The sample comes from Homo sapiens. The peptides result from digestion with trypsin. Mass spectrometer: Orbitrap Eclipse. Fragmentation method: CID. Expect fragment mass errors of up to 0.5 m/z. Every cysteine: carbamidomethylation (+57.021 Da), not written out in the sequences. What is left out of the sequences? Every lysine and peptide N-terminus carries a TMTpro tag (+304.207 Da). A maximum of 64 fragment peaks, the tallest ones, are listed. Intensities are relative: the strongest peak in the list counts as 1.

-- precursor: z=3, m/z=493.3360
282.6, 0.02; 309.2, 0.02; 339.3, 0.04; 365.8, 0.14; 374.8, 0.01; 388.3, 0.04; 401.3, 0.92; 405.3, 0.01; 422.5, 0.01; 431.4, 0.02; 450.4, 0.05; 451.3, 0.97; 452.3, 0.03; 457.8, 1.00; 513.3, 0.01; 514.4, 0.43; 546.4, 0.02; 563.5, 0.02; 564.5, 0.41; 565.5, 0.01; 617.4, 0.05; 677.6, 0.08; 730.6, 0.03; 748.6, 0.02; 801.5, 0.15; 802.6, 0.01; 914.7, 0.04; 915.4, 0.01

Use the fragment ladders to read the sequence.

The precursor ion at m/z 493.3360 carries charge 3+, so its neutral mass is 1476.986 Da.

y ladder, starting at 19.018 for water plus a proton, read from the C-terminus:
y1 451.3: +432.3 = K(+304.21)
y2 564.5: +113.2 = L/I
y3 677.6: +113.1 = L/I
y4 748.6: +71.0 = A
From the final y ion to the whole peptide (MH+): 729.4 = residues left unassigned

Take a proton (1.007) as the start and read the b series from the N-terminus:
b? 617.4: +616.4 = possibly R + R, after taking off the terminal +304.21
b? 730.6: +113.2 = L/I
b? 801.5: +70.9 = A
b? 914.7: +113.2 = L/I
From the end of the b ladder to the whole peptide (MH+, less water): 545.3 = a gap (could be K(+304.21) + L/I, in either order)

Combined: {616.4}LALLK. These steps give only the mass of each gap. L = Leu or Ile.

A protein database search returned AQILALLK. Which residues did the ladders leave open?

616.4: (tmtpro)-AQI, 616.387 by calculation
Calculated mass 1476.989 Da; observed 1476.986 Da.

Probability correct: 99%
Assigned peaks: y1+ 451.3, y2+ 564.5, y3+ 677.6, y3++ 339.3, y4+ 748.6, y5++ 431.4, b3+ 617.4, b4+ 730.6, b4++ 365.8, b5+ 801.5, b5++ 401.3, b6+ 914.7, b6++ 457.8, b7++ 514.4, y2-H2O+ 546.4, y1+ isotope 452.3, y2+ isotope 565.5, b5+ isotope 802.6